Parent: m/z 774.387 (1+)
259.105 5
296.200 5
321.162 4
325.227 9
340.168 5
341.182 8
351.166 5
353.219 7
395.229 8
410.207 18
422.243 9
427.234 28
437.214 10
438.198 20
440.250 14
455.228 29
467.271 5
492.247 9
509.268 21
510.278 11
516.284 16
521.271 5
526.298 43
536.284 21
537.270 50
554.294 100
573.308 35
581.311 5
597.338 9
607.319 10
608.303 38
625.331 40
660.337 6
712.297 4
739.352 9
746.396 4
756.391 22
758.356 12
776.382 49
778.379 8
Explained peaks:
516.28 → y5
573.31 → y6 +G
660.34 → y7 +S
259.11 → b3 +NSG
455.23 → b5 +PV
554.29 → b6 +V
625.33 → b7 +A
437.21 → b5-H2O
438.20 → b5-NH3
536.28 → b6-H2O
537.27 → b6-NH3
607.32 → b7-H2O
608.30 → b7-NH3
427.23 → a5
526.30 → a6
597.34 → a7
296.20 → internal PVV
341.18 → internal SGPV
353.22 → internal GPVV
First choice: NSGPVVAM
Est. probability: 99%
Modified residues: none; Calculated monoisotopic mass: 773.3742 Da; Backbone bonds with an ion: 6 of 7; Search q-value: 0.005; Neutral mass: 773.380 Da

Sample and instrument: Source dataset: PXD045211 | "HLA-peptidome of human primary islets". Biological source: Homo sapiens. Experimental condition: material: pancreatic islets; clinical group: non-diabetic donor; treatment: none (untreated); extract: HLA class I-bound peptides (W6/32 immunoprecipitation). No protease was used to prepare these peptides. Spectra were acquired on timsTOF SCP.